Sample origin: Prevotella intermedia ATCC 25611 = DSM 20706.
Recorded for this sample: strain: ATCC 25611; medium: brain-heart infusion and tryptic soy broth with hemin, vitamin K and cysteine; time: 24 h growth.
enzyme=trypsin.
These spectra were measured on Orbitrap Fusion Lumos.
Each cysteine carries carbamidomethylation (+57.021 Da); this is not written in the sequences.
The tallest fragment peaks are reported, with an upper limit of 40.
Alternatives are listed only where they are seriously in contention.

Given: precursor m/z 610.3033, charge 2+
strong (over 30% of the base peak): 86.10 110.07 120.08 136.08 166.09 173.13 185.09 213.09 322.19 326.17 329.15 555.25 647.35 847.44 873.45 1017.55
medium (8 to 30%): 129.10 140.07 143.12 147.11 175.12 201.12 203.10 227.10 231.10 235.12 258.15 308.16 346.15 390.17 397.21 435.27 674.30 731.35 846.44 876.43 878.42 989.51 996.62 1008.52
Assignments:
y1 +F 166.09
y2 +Y 329.15
y4 +PE 555.25
y7 +ALH 876.43
y8 +L 989.51
b2 +ET 231.10
y5-H2O 674.30
b2-H2O 213.09
b3-H2O 326.17
b4-H2O 397.21
b6-H2O 647.35
b8-H2O 873.45
a2 203.10
internal PE 227.10
internal HP 235.12
internal ALH 322.19
internal PEY 390.17
internal LALH 435.27
imm L/I 86.10
imm H 110.07
imm F 120.08
imm Y 136.08
ID: ETLALHPEYF, firm
Chemical formula: C58H82N12O17 | Theoretical neutral mass: 1218.5921 Da | Mass error: -0.0 ppm | Explained intensity: 67% | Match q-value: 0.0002 | Observed mass: 1218.592 Da